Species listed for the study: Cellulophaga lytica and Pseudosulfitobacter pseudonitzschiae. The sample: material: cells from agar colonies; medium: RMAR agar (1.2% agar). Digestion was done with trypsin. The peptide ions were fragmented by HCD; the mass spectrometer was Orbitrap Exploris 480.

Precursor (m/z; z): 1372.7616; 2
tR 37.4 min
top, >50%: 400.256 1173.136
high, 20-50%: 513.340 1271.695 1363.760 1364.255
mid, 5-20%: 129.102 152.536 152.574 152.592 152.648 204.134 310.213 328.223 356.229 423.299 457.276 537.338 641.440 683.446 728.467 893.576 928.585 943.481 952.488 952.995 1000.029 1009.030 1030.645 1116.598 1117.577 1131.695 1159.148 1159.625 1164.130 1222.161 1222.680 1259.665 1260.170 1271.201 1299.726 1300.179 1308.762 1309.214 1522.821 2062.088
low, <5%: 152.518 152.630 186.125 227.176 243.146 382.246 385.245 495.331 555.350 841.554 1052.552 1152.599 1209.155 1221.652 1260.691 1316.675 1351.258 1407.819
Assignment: ILTLGGKPLHTFEDYMSISKLPVGK (confidence 99%)
Mods: none
Mass error: +3.8 ppm
Explained intensity: 84%
Bond coverage: 19 of 24
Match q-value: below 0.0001
Residues the ladder does not order: P8-L9, F12-E13, Y15-M16
Labelled peaks:
ion	m/z
y1-H2O	129.102
y2-H2O	186.125
y2	204.134
b2	227.176
GGK internal	243.146
b3-H2O	310.213
b3	328.223
LGGK internal	356.229
y4-H2O	382.246
LTLG internal	385.245
y4	400.256
b4-H2O	423.299
y5	513.340
b6-H2O	537.338
b6	555.350
y6	641.440
b7	683.446
y7	728.467
y8	841.554
b9	893.576
y9	928.585
b17-H2O(2+)	943.481
b17(2+)	952.488
b17(2+)+i	952.995
b18-H2O(2+)	1000.029
b18(2+)	1009.030
b10	1030.645
b19(2+)	1052.552
b20(2+)	1116.598
b11	1131.695
y21(2+)	1152.599
b21-H2O(2+)	1164.130
b21(2+)	1173.136
y22(2+)	1209.155
b22(2+)	1221.652
b22(2+)+i	1222.161
y11	1222.680
y23(2+)	1259.665
y23(2+)+i	1260.170
b23(2+)	1271.201
b23(2+)+i	1271.695
b24(2+)	1299.726
precursor-H2O(2+)	1363.760
precursor-NH3(2+)	1364.255
b13	1407.819
b14	1522.821
y18	2062.088